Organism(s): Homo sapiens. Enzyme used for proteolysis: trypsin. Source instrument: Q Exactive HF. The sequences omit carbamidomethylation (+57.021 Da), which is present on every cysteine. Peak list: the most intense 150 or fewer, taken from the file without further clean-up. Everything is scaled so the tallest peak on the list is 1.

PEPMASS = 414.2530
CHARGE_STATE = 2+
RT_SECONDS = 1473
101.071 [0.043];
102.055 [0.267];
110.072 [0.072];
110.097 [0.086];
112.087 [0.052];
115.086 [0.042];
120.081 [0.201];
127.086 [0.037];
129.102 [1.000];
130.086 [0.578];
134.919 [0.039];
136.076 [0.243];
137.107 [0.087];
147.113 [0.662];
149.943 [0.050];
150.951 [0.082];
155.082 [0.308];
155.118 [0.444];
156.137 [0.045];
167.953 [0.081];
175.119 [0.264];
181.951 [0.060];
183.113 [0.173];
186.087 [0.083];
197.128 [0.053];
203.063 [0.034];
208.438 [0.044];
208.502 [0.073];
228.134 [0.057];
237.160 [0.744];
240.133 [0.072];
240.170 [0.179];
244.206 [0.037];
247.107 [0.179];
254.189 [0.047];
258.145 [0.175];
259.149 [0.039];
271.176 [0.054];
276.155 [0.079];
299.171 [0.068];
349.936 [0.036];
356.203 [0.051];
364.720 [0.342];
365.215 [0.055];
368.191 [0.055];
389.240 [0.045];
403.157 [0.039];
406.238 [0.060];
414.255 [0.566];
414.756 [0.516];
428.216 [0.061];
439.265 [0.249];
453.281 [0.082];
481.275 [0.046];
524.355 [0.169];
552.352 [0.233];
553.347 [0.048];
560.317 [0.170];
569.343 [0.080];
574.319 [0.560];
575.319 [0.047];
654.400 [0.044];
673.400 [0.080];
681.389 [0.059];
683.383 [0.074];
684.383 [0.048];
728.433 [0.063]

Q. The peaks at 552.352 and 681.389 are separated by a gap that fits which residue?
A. The peaks are 129.037 apart, matching glutamate (E) with residue mass 129.043.

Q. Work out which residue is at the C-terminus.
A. K, lysine.

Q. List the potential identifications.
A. [-17.0265]-QKKALEK
Probability correct: 95%

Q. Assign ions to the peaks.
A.
- 101.07: Imm-Q
- 102.06: Imm-E
- 129.10: y1-H2O
- 130.09: y1-NH3
- 147.11: y1
- 240.13: b2
- 258.15: y2-H2O
- 259.15: y2-H2O M+1
- 276.16: y2
- 389.24: y3
- 439.27: b4
- 524.36: a5
- 552.35: b5
- 681.39: b6

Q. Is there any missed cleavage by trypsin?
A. No cut occurred after K2 and K3, so the count is 2.

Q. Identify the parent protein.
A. Tudor-interacting repair regulator protein (NUDT16L1, Q9BRJ7), residues 199 to 205.